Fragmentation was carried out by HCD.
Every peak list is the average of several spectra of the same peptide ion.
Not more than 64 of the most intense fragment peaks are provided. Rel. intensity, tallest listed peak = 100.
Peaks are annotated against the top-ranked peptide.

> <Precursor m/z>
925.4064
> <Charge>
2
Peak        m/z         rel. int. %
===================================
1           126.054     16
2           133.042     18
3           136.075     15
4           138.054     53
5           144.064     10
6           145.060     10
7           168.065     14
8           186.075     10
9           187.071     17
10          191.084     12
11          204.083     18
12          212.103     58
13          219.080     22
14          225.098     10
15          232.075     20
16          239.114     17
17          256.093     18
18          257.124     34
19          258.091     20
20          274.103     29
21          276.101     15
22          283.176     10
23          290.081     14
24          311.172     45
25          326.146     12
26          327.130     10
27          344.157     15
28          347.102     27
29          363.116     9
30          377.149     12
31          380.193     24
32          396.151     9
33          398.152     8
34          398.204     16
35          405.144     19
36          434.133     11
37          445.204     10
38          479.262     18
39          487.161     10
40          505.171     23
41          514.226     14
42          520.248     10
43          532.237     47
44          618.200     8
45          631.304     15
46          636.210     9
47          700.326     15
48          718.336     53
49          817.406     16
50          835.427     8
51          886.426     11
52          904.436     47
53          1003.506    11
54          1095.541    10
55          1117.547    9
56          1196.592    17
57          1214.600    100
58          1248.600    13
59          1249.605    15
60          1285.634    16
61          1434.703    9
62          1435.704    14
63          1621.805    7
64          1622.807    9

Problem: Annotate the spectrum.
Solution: 257.124 = y2, 344.157 = y3, 445.204 = y4, 532.237 = y5, 631.304 = y6, 718.336 = y7, 817.406 = y8, 904.436 = y9, 1003.506 = y10, 1117.547 = y11, 1214.600 = y12, 1285.634 = y13, 219.080 = b2, 276.101 = b3, 405.144 = b4, 636.210 = b6, 239.114 = y2-H2O, 326.146 = y3-H2O, 514.226 = y5-H2O, 700.326 = y7-H2O, 886.426 = y9-H2O, 1196.592 = y12-H2O, 258.091 = b3-H2O, 618.200 = b6-H2O, 191.084 = a2, 377.149 = a4, 145.060 = int SG, 187.071 = int GE, 204.083 = int C(+57.02)A-CO, 212.103 = int PN, 225.098 = int SH, 232.075 = int C(+57.02)A, 256.093 = int SGE-H2O, 274.103 = int SGE, 290.081 = int EC(+57.02), 311.172 = int PNV, 347.102 = int GEC(+57.02), 398.204 = int PNVS, 434.133 = int SGEC(+57.02), 133.042 = C(cam) immonium

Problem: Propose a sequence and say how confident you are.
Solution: MSGEC(+57.02)APNVSVSVSTSHT
Match confidence: 0.99

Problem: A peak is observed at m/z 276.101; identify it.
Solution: It is b3 at m/z 276.101: the first 3 residues (MSG), charge 1+.

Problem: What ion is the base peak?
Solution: m/z 1214.600 is assigned as y12, that is, the last 12 residues (PNVSVSVSTSHT), charge 1+.

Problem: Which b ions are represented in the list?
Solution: b2, b3, b4 and b6.